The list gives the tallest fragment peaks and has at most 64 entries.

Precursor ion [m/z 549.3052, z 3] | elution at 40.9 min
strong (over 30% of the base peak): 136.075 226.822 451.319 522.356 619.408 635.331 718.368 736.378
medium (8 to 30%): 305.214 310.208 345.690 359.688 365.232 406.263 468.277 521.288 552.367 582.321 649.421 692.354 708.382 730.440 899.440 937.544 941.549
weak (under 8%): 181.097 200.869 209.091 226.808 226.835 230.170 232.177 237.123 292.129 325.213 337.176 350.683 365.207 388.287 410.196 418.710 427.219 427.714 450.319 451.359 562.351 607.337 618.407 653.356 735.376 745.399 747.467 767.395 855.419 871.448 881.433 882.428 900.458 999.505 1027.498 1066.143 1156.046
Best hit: (tmtpro)-SENTYQPAK(tmtpro) - possible; (tmtpro)-TDNTYQPAK(tmtpro) - unlikely
The evidence is split between these peptides.
Measured neutral mass: 1644.894 Da
What each peak is, assuming the first: y(1) at 451.32, y(2) at 522.36, y(3) at 619.41, y(3) 2+ at 310.21, y(4) at 747.47, b(2) at 521.29, b(3) at 635.33, b(4) at 736.38, b(5) at 899.44, b(6) at 1027.50, y(4)-NH3 at 730.44, b(4)-H2O at 718.37, b(5)-H2O at 881.43, a(3) at 607.34, a(4) at 708.38, a(5) at 871.45, a(6) at 999.51, internal YQ at 292.13, Imm-Y at 136.08, tag ion at 305.21

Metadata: The protein sample was treated with trypsin for digestion. Acquisition was done on Orbitrap Fusion Lumos.